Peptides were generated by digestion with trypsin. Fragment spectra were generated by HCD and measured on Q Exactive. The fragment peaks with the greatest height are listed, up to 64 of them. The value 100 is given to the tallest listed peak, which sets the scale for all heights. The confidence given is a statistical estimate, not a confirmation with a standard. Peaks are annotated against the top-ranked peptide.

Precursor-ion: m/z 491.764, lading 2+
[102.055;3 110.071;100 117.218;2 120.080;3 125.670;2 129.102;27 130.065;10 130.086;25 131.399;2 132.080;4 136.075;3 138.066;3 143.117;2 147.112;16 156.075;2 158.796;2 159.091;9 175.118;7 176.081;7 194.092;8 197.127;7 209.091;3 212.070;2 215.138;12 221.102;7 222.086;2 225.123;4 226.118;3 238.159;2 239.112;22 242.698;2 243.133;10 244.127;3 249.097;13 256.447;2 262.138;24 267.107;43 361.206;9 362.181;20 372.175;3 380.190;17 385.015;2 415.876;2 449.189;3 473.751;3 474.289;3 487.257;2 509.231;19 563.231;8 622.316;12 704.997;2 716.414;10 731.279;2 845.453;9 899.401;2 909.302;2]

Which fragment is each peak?
Imm-E (102.055), Imm-H (110.071), y1-H2O (129.102), y1-NH3 (130.086), y1 (147.112), int EI-CO (215.138), int EI-H2O (225.123), a2 (239.112), int EI (243.133), y2-H2O (244.127), b2-H2O (249.097), y2 (262.138), b2 (267.107), y3 (361.206), b3-H2O (362.181), int EIE (372.175), b3 (380.190), y4 (474.289), b4 (509.231), b5 (622.316), y6 (716.414), y7 (845.453)

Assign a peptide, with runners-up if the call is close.
HEIEIVDK
Confidence: almost certain, 99%